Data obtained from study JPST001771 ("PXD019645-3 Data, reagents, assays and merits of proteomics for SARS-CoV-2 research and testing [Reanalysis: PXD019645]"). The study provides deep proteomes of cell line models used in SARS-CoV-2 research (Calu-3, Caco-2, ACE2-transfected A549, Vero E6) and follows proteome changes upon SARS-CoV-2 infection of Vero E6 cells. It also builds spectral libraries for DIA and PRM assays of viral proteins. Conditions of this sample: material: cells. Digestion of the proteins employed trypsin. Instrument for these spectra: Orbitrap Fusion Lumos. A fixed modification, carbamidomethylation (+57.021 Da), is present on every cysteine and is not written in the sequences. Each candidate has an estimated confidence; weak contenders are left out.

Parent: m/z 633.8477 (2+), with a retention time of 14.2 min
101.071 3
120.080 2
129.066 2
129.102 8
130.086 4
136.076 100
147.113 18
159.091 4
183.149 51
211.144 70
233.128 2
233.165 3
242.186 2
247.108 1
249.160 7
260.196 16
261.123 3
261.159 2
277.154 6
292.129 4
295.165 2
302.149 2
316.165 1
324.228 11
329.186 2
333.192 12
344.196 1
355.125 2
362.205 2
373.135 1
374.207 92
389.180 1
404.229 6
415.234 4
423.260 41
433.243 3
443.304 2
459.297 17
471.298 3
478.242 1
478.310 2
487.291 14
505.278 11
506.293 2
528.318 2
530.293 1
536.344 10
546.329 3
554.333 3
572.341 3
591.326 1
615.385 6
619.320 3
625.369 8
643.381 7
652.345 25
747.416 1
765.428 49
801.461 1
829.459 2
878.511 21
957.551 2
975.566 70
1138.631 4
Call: GAYPIIFTAWK (confident)
Modifications: none
Precursor mass error: +0.0 ppm
Intensity explained: 80%
Cleavages seen: 9 of 10
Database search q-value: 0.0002
Neutral mass: 1265.681 Da
Residues the ladder does not order: G1-A2
What each peak is:
- 147.113: y1 +K
- 333.192: y2 +W
- 404.229: y3 +A
- 505.278: y4 +T
- 652.345: y5 +F
- 765.428: y6 +I
- 878.511: y7 +I
- 975.566: y8 +P
- 1138.631: y9 +Y
- 129.066: b2 +GA
- 292.129: b3 +Y
- 389.180: b4 +P
- 129.102: y1-H2O
- 130.086: y1-NH3
- 316.165: y2-NH3
- 747.416: y6-H2O
- 957.551: y8-H2O
- 101.071: a2
- 183.149: PI-CO internal
- 211.144: PI internal
- 233.128: YP-CO internal
- 233.165: IF-CO internal
- 261.123: YP internal
- 261.159: IF internal
- 324.228: PII internal
- 344.196: IFT-H2O internal
- 362.205: IFT internal
- 374.207: YPI internal
- 433.243: IFTA internal
- 471.298: PIIF internal
- 487.291: YPII internal
- 572.341: PIIFT internal
- 643.381: PIIFTA internal
- 120.080: imm(F)
- 136.076: imm(Y)
- 159.091: imm(W)